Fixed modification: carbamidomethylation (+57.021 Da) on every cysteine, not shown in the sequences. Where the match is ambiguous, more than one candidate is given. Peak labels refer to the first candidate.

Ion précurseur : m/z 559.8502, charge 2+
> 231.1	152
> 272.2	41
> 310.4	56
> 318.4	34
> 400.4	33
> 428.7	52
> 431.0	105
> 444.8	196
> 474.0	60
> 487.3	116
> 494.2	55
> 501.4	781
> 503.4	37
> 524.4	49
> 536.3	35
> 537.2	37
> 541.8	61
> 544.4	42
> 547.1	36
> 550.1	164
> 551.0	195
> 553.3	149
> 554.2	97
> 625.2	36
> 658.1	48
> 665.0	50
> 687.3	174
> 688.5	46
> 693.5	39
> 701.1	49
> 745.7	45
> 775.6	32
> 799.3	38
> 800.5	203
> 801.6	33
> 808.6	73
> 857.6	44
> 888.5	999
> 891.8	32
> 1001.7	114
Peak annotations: y2 = 231.1 | b9^2 = 444.8 | b5 = 494.2 | b10^2 = 501.4 | y10^2 = 503.4 | prec-H2O^2 = 551.0 | a6 = 553.3 | y6 = 625.2 | b8 = 775.6 | b9 = 888.5 | b10 = 1001.7
Possible identities:
* LPAVLSHGIIV (99%)
Formula: C53H91N13O13
Calculated monoisotopic mass: 1117.6859 Da
Share of listed intensity explained: 59%
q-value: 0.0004
Observed mass: 1117.686 Da

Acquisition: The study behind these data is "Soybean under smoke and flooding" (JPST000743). Sample details: organism: Glycine max. Digested with trypsin. Mass spectrometer used: LTQ Orbitrap. The fragment scans are low resolution (about ±0.5 m/z).